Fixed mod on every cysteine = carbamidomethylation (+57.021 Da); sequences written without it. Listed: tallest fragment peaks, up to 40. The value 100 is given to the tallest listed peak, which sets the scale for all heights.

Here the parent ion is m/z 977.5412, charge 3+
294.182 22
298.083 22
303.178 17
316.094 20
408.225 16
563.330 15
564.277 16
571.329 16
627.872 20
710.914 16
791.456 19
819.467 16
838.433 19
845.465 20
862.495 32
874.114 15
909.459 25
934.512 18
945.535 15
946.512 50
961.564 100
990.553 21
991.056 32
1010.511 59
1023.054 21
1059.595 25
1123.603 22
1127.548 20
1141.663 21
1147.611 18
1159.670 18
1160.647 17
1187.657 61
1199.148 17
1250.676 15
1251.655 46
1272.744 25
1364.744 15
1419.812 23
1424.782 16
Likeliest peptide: WLAIHGIAVPTIFFLGAITAM(ox)QFIQR - 99%
Calculated mass: 2929.6041 Da
Precursor mass error: -0.8 ppm
Matched intensity: 65%
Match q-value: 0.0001
Source protein: Cytochrome b559 subunit beta (psbF, Q08363)
Neutral mass: 2929.602 Da
Residues the ladder does not order: W1-I7, P10-T11, G16-A17, M21-Q22, F23-I24, Q25-R26
Matched peaks: 961.564 b9, 1187.657 y11-CH4SO, 1010.511 y8, 946.512 y8-CH4SO, 1251.655 y11, 862.495 b8, 1272.744 b12, 909.459 y7, 1059.595 y9-CH4SO, 1419.812 b13, 1123.603 y9, 1141.663 b11-H2O, 845.465 y7-CH4SO, 627.872 b12-H2O^2+, 838.433 y6, 791.456 b7, 1159.670 b11, 303.178 y2, 571.329 b11-H2O^2+, 563.330 y4, 1364.744 y12

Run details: Sample origin: Chlamydomonas reinhardtii. The protein sample was treated with trypsin for digestion. The measurements were made on Orbitrap Exploris 480.